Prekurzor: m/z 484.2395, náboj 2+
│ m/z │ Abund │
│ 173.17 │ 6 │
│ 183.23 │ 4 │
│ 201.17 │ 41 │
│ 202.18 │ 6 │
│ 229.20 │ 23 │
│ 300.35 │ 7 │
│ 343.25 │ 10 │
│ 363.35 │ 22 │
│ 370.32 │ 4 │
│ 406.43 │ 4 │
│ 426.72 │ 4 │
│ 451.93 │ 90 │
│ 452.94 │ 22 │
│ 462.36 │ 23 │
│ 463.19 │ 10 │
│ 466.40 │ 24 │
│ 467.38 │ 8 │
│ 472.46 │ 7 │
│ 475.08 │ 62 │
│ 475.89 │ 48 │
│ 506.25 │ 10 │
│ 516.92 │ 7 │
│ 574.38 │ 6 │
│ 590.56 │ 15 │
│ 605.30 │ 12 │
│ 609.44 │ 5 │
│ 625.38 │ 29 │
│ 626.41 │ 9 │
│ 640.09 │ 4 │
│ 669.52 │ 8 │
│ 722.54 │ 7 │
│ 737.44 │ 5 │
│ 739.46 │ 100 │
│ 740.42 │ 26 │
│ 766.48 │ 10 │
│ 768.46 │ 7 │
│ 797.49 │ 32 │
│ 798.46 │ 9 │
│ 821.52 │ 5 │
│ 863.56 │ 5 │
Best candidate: DLNYVTDK - almost certain
Modifications: none | Mass error: -1.4 ppm | Explained intensity: 53% | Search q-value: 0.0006 | Precursor neutral mass: 966.464 Da | Residues whose order the peaks leave open: T6-D7
Annotated peaks: 201.17 a2, 229.20 b2, 343.25 b3, 363.35 y3, 370.32 y6(2+), 426.72 y7(2+), 462.36 y4, 475.08 p-18(2+), 506.25 b4, 605.30 b5, 625.38 y5, 626.41 y5 iso1, 722.54 y6-17, 739.46 y6, 740.42 y6 iso1, 821.52 b7

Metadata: Species listed for the study: Bathymodiolus thermophilus and Bathymodiolus azoricus. Conditions of this sample: material: gill tissue. Proteolytic enzyme: trypsin. Low-resolution MS/MS; allow 0.5 m/z on fragment masses.